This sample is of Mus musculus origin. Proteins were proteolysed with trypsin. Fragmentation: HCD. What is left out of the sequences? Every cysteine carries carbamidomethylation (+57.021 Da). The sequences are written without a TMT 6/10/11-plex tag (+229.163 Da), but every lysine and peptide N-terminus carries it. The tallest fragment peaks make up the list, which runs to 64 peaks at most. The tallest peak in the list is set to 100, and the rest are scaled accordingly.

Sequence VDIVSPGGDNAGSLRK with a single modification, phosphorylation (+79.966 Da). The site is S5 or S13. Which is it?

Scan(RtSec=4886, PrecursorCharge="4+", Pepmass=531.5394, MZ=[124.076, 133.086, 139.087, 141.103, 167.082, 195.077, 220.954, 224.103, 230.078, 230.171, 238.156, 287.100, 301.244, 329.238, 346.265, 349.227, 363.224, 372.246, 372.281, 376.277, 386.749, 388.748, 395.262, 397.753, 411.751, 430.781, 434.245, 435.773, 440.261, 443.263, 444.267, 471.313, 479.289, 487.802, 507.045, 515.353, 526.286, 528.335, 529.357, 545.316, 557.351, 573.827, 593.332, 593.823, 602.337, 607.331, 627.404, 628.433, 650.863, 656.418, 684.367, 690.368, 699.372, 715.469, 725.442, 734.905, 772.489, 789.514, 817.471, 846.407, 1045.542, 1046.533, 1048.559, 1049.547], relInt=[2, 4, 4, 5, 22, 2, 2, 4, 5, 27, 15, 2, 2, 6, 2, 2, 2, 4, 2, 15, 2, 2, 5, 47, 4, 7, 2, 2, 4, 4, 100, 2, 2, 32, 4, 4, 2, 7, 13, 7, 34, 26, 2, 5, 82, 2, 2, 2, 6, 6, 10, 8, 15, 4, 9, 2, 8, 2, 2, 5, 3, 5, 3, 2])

The location is S5: VDIVS[Phospho]PGGDNAGSLRK. S5 fits y7++ at 487.802, y9++ at 573.827 and y10++ at 602.337; the alternative, S13, fails to.

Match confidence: 0.99
Ion assignments: 230.078 [internal DN], 230.171 [tag ion], 287.100 [internal GDN], 301.244 [a1], 329.238 [b1], 376.277 [y1], 386.749 [y5-NH3++], 395.262 [y5++], 430.781 [y6++], 434.245 [y11+++], 444.267 [b2], 479.289 [y7-NH3++], 487.802 [y7++], 507.045 [precursor-H3PO4++++], 515.353 [y2-NH3], 529.357 [a3], 545.316 [y8++], 557.351 [b3], 573.827 [y9++], 593.332 [y10-H2O++], 593.823 [y10-NH3++], 602.337 [y10++], 628.433 [y3-NH3], 650.863 [y11++], 656.418 [b4], 715.469 [y4-NH3], 725.442 [b5-H3PO4], 734.905 [y13-H3PO4++], 772.489 [y5-NH3], 789.514 [y5]